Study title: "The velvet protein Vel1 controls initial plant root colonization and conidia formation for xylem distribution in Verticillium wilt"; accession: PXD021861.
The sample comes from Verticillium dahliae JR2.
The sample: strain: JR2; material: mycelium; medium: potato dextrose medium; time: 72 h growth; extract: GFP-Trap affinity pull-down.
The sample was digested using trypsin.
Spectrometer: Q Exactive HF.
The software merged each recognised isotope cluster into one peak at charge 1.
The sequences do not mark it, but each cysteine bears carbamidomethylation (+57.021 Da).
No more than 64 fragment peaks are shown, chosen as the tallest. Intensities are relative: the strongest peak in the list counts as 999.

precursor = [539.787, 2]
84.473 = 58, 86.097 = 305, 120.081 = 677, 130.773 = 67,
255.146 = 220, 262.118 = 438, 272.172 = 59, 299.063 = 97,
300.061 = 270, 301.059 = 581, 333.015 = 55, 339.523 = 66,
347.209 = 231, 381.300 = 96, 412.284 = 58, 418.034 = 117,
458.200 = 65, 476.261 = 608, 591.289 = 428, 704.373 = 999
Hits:
1. GGFILDGFPR, 99%
Chemical formula: C51H75N13O13
Monoisotopic mass: 1077.5607 Da
Intensity explained: 68%
Cleavages seen: 5 of 9
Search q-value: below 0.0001
Neutral mass: 1077.559 Da
Assigned peaks:
| m/z | ion |
|---|---|
| 272.172 | y2 |
| 476.261 | y4 |
| 591.289 | y5 |
| 704.373 | y6 |
| 262.118 | b3 |
| 255.146 | y2-17 |
| 86.097 | imm L/I |
| 120.081 | imm F |